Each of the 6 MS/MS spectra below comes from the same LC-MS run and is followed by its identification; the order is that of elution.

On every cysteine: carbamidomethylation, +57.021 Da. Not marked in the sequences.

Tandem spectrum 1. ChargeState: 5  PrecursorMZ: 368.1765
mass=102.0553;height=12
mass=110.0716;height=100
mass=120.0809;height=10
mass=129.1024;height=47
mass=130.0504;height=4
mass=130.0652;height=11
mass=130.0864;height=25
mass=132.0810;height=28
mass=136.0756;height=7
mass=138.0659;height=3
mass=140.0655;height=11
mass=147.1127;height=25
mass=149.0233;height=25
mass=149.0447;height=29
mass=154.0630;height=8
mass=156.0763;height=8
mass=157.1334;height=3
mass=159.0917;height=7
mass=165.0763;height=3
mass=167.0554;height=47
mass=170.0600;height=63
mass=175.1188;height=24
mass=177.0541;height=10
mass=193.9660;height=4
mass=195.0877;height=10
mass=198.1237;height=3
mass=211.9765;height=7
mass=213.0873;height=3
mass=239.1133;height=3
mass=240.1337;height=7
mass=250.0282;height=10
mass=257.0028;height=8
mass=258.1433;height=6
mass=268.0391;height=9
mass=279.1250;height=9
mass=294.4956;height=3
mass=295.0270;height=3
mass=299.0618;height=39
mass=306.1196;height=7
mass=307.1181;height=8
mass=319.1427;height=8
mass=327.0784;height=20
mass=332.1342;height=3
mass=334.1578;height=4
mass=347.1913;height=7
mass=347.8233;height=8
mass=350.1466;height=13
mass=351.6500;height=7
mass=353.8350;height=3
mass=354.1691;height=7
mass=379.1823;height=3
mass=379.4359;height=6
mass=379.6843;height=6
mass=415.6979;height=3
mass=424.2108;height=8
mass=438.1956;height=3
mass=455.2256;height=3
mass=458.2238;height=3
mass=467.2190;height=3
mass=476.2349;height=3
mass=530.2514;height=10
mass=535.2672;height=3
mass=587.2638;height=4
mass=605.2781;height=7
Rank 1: WHPDKNPDNKEEAEK, 99%
Mass error: +1.2 ppm
Protein: DnaJ homolog subfamily B member 8 (DNAJB8, Q8NHS0)
Observed mass: 1835.846 Da
Peak annotations:
mass=102.0553;height=12 "imm. E"
mass=110.0716;height=100 "imm. H"
mass=120.0809;height=10 "?"
mass=129.1024;height=47 "y1-18"
mass=130.0504;height=4 "?"
mass=130.0652;height=11 "?"
mass=130.0864;height=25 "y1-17"
mass=132.0810;height=28 "?"
mass=136.0756;height=7 "?"
mass=138.0659;height=3 "?"
mass=140.0655;height=11 "?"
mass=147.1127;height=25 "y1"
mass=149.0233;height=25 "?"
mass=149.0447;height=29 "?"
mass=154.0630;height=8 "?"
mass=156.0763;height=8 "?"
mass=157.1334;height=3 "?"
mass=159.0917;height=7 "imm. W"
mass=165.0763;height=3 "?"
mass=167.0554;height=47 "?"
mass=170.0600;height=63 "?"
mass=175.1188;height=24 "?"
mass=177.0541;height=10 "?"
mass=193.9660;height=4 "?"
mass=195.0877;height=10 "?"
mass=198.1237;height=3 "?"
mass=211.9765;height=7 "?"
mass=213.0873;height=3 "?"
mass=239.1133;height=3 "?"
mass=240.1337;height=7 "?"
mass=250.0282;height=10 "?"
mass=257.0028;height=8 "?"
mass=258.1433;height=6 "y2-18"
mass=268.0391;height=9 "?"
mass=279.1250;height=9 "?"
mass=294.4956;height=3 "?"
mass=295.0270;height=3 "?"
mass=299.0618;height=39 "?"
mass=306.1196;height=7 "?"
mass=307.1181;height=8 "?"
mass=319.1427;height=8 "?"
mass=327.0784;height=20 "?"
mass=332.1342;height=3 "?"
mass=334.1578;height=4 "?"
mass=347.1913;height=7 "y3"
mass=347.8233;height=8 "?"
mass=350.1466;height=13 "int. HPD"
mass=351.6500;height=7 "?"
mass=353.8350;height=3 "y9^3"
mass=354.1691;height=7 "?"
mass=379.1823;height=3 "?"
mass=379.4359;height=6 "?"
mass=379.6843;height=6 "?"
mass=415.6979;height=3 "y7-17^2"
mass=424.2108;height=8 "y7^2"
mass=438.1956;height=3 "?"
mass=455.2256;height=3 "int. PDKN"
mass=458.2238;height=3 "y4-18"
mass=467.2190;height=3 "?"
mass=476.2349;height=3 "y4"
mass=530.2514;height=10 "y9^2"
mass=535.2672;height=3 "?"
mass=587.2638;height=4 "?"
mass=605.2781;height=7 "y5"

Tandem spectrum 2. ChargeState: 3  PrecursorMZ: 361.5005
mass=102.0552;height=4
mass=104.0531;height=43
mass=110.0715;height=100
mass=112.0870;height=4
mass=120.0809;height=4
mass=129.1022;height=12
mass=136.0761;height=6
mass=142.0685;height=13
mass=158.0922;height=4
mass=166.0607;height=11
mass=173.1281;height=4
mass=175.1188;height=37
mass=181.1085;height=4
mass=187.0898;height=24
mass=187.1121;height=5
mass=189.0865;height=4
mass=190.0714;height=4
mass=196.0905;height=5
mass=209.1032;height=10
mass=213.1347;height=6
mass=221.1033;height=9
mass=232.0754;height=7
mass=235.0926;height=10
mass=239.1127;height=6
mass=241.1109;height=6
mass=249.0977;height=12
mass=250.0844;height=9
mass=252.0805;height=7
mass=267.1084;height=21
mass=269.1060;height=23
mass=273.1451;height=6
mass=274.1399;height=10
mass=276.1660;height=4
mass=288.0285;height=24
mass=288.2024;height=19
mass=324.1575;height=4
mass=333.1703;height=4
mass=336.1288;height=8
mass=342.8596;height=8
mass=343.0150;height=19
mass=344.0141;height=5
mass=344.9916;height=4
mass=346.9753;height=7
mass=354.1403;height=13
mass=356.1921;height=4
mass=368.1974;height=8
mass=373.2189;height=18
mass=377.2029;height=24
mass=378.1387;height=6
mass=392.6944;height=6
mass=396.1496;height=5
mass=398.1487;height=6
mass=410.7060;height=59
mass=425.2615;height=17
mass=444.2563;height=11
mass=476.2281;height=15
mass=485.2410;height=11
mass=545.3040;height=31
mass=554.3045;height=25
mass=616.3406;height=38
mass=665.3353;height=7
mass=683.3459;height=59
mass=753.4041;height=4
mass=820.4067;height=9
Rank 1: MMHEEHLR, 99%
Mass error: -0.0 ppm
Protein: Dynein regulatory complex subunit 7 (DRC7, Q8IY82)
Observed mass: 1081.480 Da
Peak annotations:
mass=102.0552;height=4 "imm. E"
mass=104.0531;height=43 "imm. M"
mass=110.0715;height=100 "imm. H"
mass=112.0870;height=4 "imm. R-17"
mass=120.0809;height=4 "?"
mass=129.1022;height=12 "?"
mass=136.0761;height=6 "?"
mass=142.0685;height=13 "?"
mass=158.0922;height=4 "y1-17"
mass=166.0607;height=11 "?"
mass=173.1281;height=4 "?"
mass=175.1188;height=37 "y1"
mass=181.1085;height=4 "?"
mass=187.0898;height=24 "?"
mass=187.1121;height=5 "?"
mass=189.0865;height=4 "?"
mass=190.0714;height=4 "?"
mass=196.0905;height=5 "?"
mass=209.1032;height=10 "?"
mass=213.1347;height=6 "y3^2"
mass=221.1033;height=9 "?"
mass=232.0754;height=7 "?"
mass=235.0926;height=10 "a2"
mass=239.1127;height=6 "int. HE-28"
mass=241.1109;height=6 "int. MH-28"
mass=249.0977;height=12 "int. HE-18"
mass=250.0844;height=9 "?"
mass=252.0805;height=7 "?"
mass=267.1084;height=21 "int. HE"
mass=269.1060;height=23 "int. MH"
mass=273.1451;height=6 "?"
mass=274.1399;height=10 "y6^3"
mass=276.1660;height=4 "?"
mass=288.0285;height=24 "?"
mass=288.2024;height=19 "y2"
mass=324.1575;height=4 "?"
mass=333.1703;height=4 "y5-18^2"
mass=336.1288;height=8 "?"
mass=342.8596;height=8 "?"
mass=343.0150;height=19 "?"
mass=344.0141;height=5 "?"
mass=344.9916;height=4 "?"
mass=346.9753;height=7 "?"
mass=354.1403;height=13 "?"
mass=356.1921;height=4 "?"
mass=368.1974;height=8 "?"
mass=373.2189;height=18 "?"
mass=377.2029;height=24 "?"
mass=378.1387;height=6 "int. HEE-18"
mass=392.6944;height=6 "?"
mass=396.1496;height=5 "int. HEE"
mass=398.1487;height=6 "b6^2"
mass=410.7060;height=59 "y6^2"
mass=425.2615;height=17 "y3"
mass=444.2563;height=11 "?"
mass=476.2281;height=15 "y7^2"
mass=485.2410;height=11 "?"
mass=545.3040;height=31 "?"
mass=554.3045;height=25 "y4"
mass=616.3406;height=38 "?"
mass=665.3353;height=7 "y5-18"
mass=683.3459;height=59 "y5"
mass=753.4041;height=4 "?"
mass=820.4067;height=9 "y6"

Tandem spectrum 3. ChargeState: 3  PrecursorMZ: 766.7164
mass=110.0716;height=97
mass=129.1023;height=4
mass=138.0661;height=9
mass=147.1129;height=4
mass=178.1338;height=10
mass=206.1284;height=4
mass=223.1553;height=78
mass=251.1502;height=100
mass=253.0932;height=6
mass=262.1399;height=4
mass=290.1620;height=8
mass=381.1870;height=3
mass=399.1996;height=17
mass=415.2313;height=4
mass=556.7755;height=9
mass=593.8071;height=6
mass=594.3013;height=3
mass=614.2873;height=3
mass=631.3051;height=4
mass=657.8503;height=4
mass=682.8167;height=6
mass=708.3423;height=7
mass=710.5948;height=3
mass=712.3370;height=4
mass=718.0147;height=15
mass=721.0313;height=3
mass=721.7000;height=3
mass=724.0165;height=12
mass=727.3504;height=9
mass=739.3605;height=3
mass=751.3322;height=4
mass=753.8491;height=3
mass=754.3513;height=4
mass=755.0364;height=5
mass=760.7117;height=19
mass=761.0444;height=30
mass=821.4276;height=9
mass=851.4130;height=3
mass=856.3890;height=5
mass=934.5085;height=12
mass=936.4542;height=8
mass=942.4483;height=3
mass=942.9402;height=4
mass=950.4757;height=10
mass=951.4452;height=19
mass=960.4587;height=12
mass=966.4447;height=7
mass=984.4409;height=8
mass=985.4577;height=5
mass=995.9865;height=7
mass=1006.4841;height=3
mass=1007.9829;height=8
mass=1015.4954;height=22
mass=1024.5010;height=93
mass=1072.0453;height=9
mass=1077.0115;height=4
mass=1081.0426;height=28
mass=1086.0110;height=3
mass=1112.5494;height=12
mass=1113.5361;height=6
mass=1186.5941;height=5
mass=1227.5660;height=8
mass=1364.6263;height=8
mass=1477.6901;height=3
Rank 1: HLGGSQQLLHN(+0.98)KQEGRDHDK, 99%
Mass error: +0.6 ppm
Protein: Semenogelin-1 (SEMG1, P04279)
Observed mass: 2297.127 Da
Peak annotations:
mass=110.0716;height=97 "imm. H"
mass=129.1023;height=4 "y1-18"
mass=138.0661;height=9 "?"
mass=147.1129;height=4 "y1"
mass=178.1338;height=10 "?"
mass=206.1284;height=4 "?"
mass=223.1553;height=78 "a2"
mass=251.1502;height=100 "b2"
mass=253.0932;height=6 "int. HN(+0.98)"
mass=262.1399;height=4 "y2"
mass=290.1620;height=8 "b3-18"
mass=381.1870;height=3 "y3-18"
mass=399.1996;height=17 "y3"
mass=415.2313;height=4 "?"
mass=556.7755;height=9 "y9^2"
mass=593.8071;height=6 "b11^2"
mass=594.3013;height=3 "?"
mass=614.2873;height=3 "y10^2"
mass=631.3051;height=4 "?"
mass=657.8503;height=4 "b12^2"
mass=682.8167;height=6 "y11^2"
mass=708.3423;height=7 "b7"
mass=710.5948;height=3 "?"
mass=712.3370;height=4 "?"
mass=718.0147;height=15 "?"
mass=721.0313;height=3 "y19^3"
mass=721.7000;height=3 "?"
mass=724.0165;height=12 "?"
mass=727.3504;height=9 "y6"
mass=739.3605;height=3 "y12^2"
mass=751.3322;height=4 "?"
mass=753.8491;height=3 "?"
mass=754.3513;height=4 "?"
mass=755.0364;height=5 "?"
mass=760.7117;height=19 "precursor-18^3"
mass=761.0444;height=30 "precursor-17^3"
mass=821.4276;height=9 "b8"
mass=851.4130;height=3 "y14-17^2"
mass=856.3890;height=5 "y7"
mass=934.5085;height=12 "b9"
mass=936.4542;height=8 "?"
mass=942.4483;height=3 "?"
mass=942.9402;height=4 "?"
mass=950.4757;height=10 "b17^2"
mass=951.4452;height=19 "?"
mass=960.4587;height=12 "?"
mass=966.4447;height=7 "y8-18"
mass=984.4409;height=8 "y8"
mass=985.4577;height=5 "?"
mass=995.9865;height=7 "y17^2"
mass=1006.4841;height=3 "?"
mass=1007.9829;height=8 "?"
mass=1015.4954;height=22 "y18-18^2"
mass=1024.5010;height=93 "y18^2"
mass=1072.0453;height=9 "y19-18^2"
mass=1077.0115;height=4 "?"
mass=1081.0426;height=28 "y19^2"
mass=1086.0110;height=3 "?"
mass=1112.5494;height=12 "y9"
mass=1113.5361;height=6 "?"
mass=1186.5941;height=5 "b11"
mass=1227.5660;height=8 "y10"
mass=1364.6263;height=8 "y11"
mass=1477.6901;height=3 "?"

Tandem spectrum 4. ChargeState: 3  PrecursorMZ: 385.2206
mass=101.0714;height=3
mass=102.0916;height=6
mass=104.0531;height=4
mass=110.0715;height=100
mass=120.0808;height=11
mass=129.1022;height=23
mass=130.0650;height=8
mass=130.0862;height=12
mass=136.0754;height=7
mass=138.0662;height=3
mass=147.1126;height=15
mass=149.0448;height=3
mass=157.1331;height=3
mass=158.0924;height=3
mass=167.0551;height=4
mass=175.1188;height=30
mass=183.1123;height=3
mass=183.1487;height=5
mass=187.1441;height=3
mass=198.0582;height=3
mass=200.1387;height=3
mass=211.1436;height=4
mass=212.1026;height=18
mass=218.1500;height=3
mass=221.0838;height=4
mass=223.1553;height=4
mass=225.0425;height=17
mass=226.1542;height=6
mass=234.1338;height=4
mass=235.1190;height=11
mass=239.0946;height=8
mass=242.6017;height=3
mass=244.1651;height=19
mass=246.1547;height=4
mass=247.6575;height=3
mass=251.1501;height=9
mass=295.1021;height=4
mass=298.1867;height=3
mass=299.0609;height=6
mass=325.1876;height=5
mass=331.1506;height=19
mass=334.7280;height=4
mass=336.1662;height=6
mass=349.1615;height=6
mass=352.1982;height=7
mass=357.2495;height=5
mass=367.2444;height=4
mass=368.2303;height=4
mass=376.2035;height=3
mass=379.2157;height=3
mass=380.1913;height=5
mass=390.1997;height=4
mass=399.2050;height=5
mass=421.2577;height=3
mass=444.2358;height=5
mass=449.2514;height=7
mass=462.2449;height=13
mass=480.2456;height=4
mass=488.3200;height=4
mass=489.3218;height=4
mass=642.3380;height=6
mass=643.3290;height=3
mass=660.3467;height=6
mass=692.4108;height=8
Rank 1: HPNLPTHLPK, 99%
Mass error: -0.4 ppm
Observed mass: 1152.640 Da
Peak annotations:
mass=101.0714;height=3 "?"
mass=102.0916;height=6 "?"
mass=104.0531;height=4 "?"
mass=110.0715;height=100 "imm. H"
mass=120.0808;height=11 "?"
mass=129.1022;height=23 "y1-18"
mass=130.0650;height=8 "?"
mass=130.0862;height=12 "y1-17"
mass=136.0754;height=7 "?"
mass=138.0662;height=3 "?"
mass=147.1126;height=15 "y1"
mass=149.0448;height=3 "?"
mass=157.1331;height=3 "?"
mass=158.0924;height=3 "?"
mass=167.0551;height=4 "?"
mass=175.1188;height=30 "?"
mass=183.1123;height=3 "?"
mass=183.1487;height=5 "int. LP-28"
mass=187.1441;height=3 "?"
mass=198.0582;height=3 "?"
mass=200.1387;height=3 "?"
mass=211.1436;height=4 "int. LP"
mass=212.1026;height=18 "int. PN"
mass=218.1500;height=3 "?"
mass=221.0838;height=4 "?"
mass=223.1553;height=4 "int. HL-28"
mass=225.0425;height=17 "?"
mass=226.1542;height=6 "y2-18"
mass=234.1338;height=4 "?"
mass=235.1190;height=11 "b2"
mass=239.0946;height=8 "?"
mass=242.6017;height=3 "?"
mass=244.1651;height=19 "y2"
mass=246.1547;height=4 "?"
mass=247.6575;height=3 "y4^2"
mass=251.1501;height=9 "int. HL"
mass=295.1021;height=4 "?"
mass=298.1867;height=3 "?"
mass=299.0609;height=6 "?"
mass=325.1876;height=5 "int. PNL"
mass=331.1506;height=19 "b3-18"
mass=334.7280;height=4 "?"
mass=336.1662;height=6 "int. PTH"
mass=349.1615;height=6 "b3"
mass=352.1982;height=7 "int. THL"
mass=357.2495;height=5 "y3"
mass=367.2444;height=4 "?"
mass=368.2303;height=4 "?"
mass=376.2035;height=3 "?"
mass=379.2157;height=3 "precursor-18^3"
mass=380.1913;height=5 "?"
mass=390.1997;height=4 "b7-18^2"
mass=399.2050;height=5 "b7^2"
mass=421.2577;height=3 "?"
mass=444.2358;height=5 "b4-18"
mass=449.2514;height=7 "int. LPTH"
mass=462.2449;height=13 "b4"
mass=480.2456;height=4 "?"
mass=488.3200;height=4 "?"
mass=489.3218;height=4 "?"
mass=642.3380;height=6 "b6-18"
mass=643.3290;height=3 "?"
mass=660.3467;height=6 "b6"
mass=692.4108;height=8 "y6"

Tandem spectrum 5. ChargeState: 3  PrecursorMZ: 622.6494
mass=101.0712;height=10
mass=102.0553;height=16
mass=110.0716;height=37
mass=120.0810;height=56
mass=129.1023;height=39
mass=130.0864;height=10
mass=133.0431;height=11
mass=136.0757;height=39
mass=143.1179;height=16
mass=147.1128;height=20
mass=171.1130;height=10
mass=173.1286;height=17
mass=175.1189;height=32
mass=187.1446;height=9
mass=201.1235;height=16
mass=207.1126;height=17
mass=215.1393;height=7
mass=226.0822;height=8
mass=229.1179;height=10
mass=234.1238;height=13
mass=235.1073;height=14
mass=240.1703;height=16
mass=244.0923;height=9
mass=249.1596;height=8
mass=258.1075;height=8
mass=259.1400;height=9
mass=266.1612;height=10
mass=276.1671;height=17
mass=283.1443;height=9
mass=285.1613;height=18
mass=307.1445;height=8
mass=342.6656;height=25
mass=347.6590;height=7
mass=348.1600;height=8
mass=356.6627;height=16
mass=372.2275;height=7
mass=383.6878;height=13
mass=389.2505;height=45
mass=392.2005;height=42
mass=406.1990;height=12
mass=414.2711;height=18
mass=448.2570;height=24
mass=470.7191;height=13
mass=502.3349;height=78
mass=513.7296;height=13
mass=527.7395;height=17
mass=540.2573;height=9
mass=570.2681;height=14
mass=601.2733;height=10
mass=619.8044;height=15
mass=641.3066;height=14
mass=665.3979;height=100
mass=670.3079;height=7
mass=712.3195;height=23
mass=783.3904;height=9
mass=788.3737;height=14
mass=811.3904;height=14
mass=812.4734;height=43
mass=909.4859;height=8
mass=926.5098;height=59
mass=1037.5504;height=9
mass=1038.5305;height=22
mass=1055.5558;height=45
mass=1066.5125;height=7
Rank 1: HKQSCAVENFYILTR, 99%
Mass error: +0.5 ppm
Protein: Prostate and testis expressed protein 2 (PATE2, Q6UY27)
Observed mass: 1864.926 Da
Peak annotations:
mass=101.0712;height=10 "imm. Q"
mass=102.0553;height=16 "imm. E"
mass=110.0716;height=37 "imm. H"
mass=120.0810;height=56 "imm. F"
mass=129.1023;height=39 "?"
mass=130.0864;height=10 "?"
mass=133.0431;height=11 "imm. C(cam)"
mass=136.0757;height=39 "imm. Y"
mass=143.1179;height=16 "int. AV-28"
mass=147.1128;height=20 "?"
mass=171.1130;height=10 "int. AV"
mass=173.1286;height=17 "?"
mass=175.1189;height=32 "y1"
mass=187.1446;height=9 "int. LT-28"
mass=201.1235;height=16 "int. VE-28"
mass=207.1126;height=17 "?"
mass=215.1393;height=7 "int. LT"
mass=226.0822;height=8 "int. EN-18"
mass=229.1179;height=10 "int. VE"
mass=234.1238;height=13 "?"
mass=235.1073;height=14 "?"
mass=240.1703;height=16 "?"
mass=244.0923;height=9 "int. EN"
mass=249.1596;height=8 "?"
mass=258.1075;height=8 "?"
mass=259.1400;height=9 "y2-17"
mass=266.1612;height=10 "b2"
mass=276.1671;height=17 "y2"
mass=283.1443;height=9 "?"
mass=285.1613;height=18 "?"
mass=307.1445;height=8 "?"
mass=342.6656;height=25 "?"
mass=347.6590;height=7 "b6-18^2"
mass=348.1600;height=8 "?"
mass=356.6627;height=16 "b6^2"
mass=372.2275;height=7 "y3-17"
mass=383.6878;height=13 "?"
mass=389.2505;height=45 "y3"
mass=392.2005;height=42 "?"
mass=406.1990;height=12 "b7^2"
mass=414.2711;height=18 "?"
mass=448.2570;height=24 "?"
mass=470.7191;height=13 "b8^2"
mass=502.3349;height=78 "y4"
mass=513.7296;height=13 "?"
mass=527.7395;height=17 "b9^2"
mass=540.2573;height=9 "?"
mass=570.2681;height=14 "?"
mass=601.2733;height=10 "b10^2"
mass=619.8044;height=15 "?"
mass=641.3066;height=14 "?"
mass=665.3979;height=100 "y5"
mass=670.3079;height=7 "?"
mass=712.3195;height=23 "b6"
mass=783.3904;height=9 "a7"
mass=788.3737;height=14 "?"
mass=811.3904;height=14 "b7"
mass=812.4734;height=43 "y6"
mass=909.4859;height=8 "y7-17"
mass=926.5098;height=59 "y7"
mass=1037.5504;height=9 "y8-18"
mass=1038.5305;height=22 "y8-17"
mass=1055.5558;height=45 "y8"
mass=1066.5125;height=7 "?"

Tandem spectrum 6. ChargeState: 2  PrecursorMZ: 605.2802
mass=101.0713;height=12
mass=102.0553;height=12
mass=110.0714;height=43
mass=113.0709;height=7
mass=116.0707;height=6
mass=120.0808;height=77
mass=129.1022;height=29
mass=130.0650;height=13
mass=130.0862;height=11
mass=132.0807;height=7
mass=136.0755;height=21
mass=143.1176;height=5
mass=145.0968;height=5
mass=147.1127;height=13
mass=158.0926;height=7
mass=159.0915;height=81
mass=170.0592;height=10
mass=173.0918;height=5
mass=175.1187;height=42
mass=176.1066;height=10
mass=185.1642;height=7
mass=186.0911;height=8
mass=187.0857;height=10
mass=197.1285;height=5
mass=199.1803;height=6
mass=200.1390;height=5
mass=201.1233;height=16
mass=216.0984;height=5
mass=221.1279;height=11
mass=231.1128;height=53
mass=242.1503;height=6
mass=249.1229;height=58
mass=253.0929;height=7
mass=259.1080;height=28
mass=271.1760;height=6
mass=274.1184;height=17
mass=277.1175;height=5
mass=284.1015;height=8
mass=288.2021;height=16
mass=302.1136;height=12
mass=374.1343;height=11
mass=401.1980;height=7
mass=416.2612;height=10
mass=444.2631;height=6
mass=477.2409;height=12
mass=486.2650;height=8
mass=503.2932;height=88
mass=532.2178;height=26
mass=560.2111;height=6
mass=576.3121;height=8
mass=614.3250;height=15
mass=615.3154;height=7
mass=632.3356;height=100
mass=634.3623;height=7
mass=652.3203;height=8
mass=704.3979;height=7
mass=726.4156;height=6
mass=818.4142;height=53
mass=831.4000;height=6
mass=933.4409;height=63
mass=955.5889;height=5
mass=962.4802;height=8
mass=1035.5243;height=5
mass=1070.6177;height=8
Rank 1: EFDWESQLR, 99%
Mass error: -0.3 ppm
Protein: Dynein axonemal heavy chain 10 (DNAH10, Q8IVF4)
Observed mass: 1208.546 Da
Peak annotations:
mass=101.0713;height=12 "imm. Q"
mass=102.0553;height=12 "a1"
mass=110.0714;height=43 "?"
mass=113.0709;height=7 "?"
mass=116.0707;height=6 "?"
mass=120.0808;height=77 "imm. F"
mass=129.1022;height=29 "?"
mass=130.0650;height=13 "?"
mass=130.0862;height=11 "?"
mass=132.0807;height=7 "?"
mass=136.0755;height=21 "?"
mass=143.1176;height=5 "?"
mass=145.0968;height=5 "?"
mass=147.1127;height=13 "?"
mass=158.0926;height=7 "y1-17"
mass=159.0915;height=81 "imm. W"
mass=170.0592;height=10 "?"
mass=173.0918;height=5 "?"
mass=175.1187;height=42 "y1"
mass=176.1066;height=10 "?"
mass=185.1642;height=7 "?"
mass=186.0911;height=8 "?"
mass=187.0857;height=10 "?"
mass=197.1285;height=5 "?"
mass=199.1803;height=6 "?"
mass=200.1390;height=5 "?"
mass=201.1233;height=16 "?"
mass=216.0984;height=5 "int. SQ"
mass=221.1279;height=11 "?"
mass=231.1128;height=53 "?"
mass=242.1503;height=6 "int. QL"
mass=249.1229;height=58 "a2"
mass=253.0929;height=7 "?"
mass=259.1080;height=28 "b2-18"
mass=271.1760;height=6 "y2-17"
mass=274.1184;height=17 "int. DW-28"
mass=277.1175;height=5 "b2"
mass=284.1015;height=8 "?"
mass=288.2021;height=16 "y2"
mass=302.1136;height=12 "int. DW"
mass=374.1343;height=11 "b3-18"
mass=401.1980;height=7 "y6-17^2"
mass=416.2612;height=10 "y3"
mass=444.2631;height=6 "?"
mass=477.2409;height=12 "?"
mass=486.2650;height=8 "y4-17"
mass=503.2932;height=88 "y4"
mass=532.2178;height=26 "?"
mass=560.2111;height=6 "b4-18"
mass=576.3121;height=8 "?"
mass=614.3250;height=15 "y5-18"
mass=615.3154;height=7 "?"
mass=632.3356;height=100 "y5"
mass=634.3623;height=7 "?"
mass=652.3203;height=8 "?"
mass=704.3979;height=7 "?"
mass=726.4156;height=6 "?"
mass=818.4142;height=53 "y6"
mass=831.4000;height=6 "?"
mass=933.4409;height=63 "y7"
mass=955.5889;height=5 "?"
mass=962.4802;height=8 "?"
mass=1035.5243;height=5 "?"
mass=1070.6177;height=8 "?"

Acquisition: The sample is from Homo sapiens. Recorded for this sample: material: ejaculated spermatozoa. Enzyme used for proteolysis: trypsin. Acquired with HCD fragmentation.